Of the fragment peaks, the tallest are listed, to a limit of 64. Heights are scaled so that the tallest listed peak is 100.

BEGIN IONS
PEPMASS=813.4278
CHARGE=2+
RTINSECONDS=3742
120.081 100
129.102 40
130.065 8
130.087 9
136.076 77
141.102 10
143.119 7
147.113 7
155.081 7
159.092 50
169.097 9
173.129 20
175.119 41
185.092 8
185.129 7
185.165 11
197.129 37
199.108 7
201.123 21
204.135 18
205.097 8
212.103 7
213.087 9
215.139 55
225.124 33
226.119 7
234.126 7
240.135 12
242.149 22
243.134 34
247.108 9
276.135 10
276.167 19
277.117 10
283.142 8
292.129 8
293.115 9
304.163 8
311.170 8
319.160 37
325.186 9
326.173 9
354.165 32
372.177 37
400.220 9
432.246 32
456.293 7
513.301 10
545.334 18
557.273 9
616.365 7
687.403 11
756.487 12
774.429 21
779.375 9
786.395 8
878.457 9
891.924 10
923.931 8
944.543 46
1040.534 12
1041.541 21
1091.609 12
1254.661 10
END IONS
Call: ELEYFGLSAAILD[Carbamidomethyl]K
Certainty: 75%
Neutral mass: 1624.841 Da
What each peak is: Imm-F at 120.081; y1-18 at 129.102; y1-17 at 130.087; Imm-Y at 136.076; y1 at 147.113; LS-28 internal at 173.129; AI internal at 185.129; LS internal at 201.123; FG internal at 205.097; a2 at 215.139; b2-18 at 225.124; b2 at 243.134; EY internal at 293.115; y2 at 319.160; b3-18 at 354.165; b3 at 372.177; y3 at 432.246; y4 at 545.334; y5 at 616.365; y6 at 687.403; y7 at 774.429; y9 at 944.543; y10 at 1091.609; y11 at 1254.661

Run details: Source species: Homo sapiens. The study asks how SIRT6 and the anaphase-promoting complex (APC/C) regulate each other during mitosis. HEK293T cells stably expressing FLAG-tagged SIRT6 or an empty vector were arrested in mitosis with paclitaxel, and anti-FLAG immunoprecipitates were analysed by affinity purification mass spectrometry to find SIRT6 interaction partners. Recorded for this sample: strain: HEK293T; material: cells; treatment: paclitaxel (mitotic arrest); time: mitosis; medium: DMEM with 10% fetal bovine serum; extract: anti-FLAG immunoprecipitation, in-gel digest. The digesting enzyme was trypsin. Peptides were fragmented with HCD and the spectra were recorded on Q Exactive HF.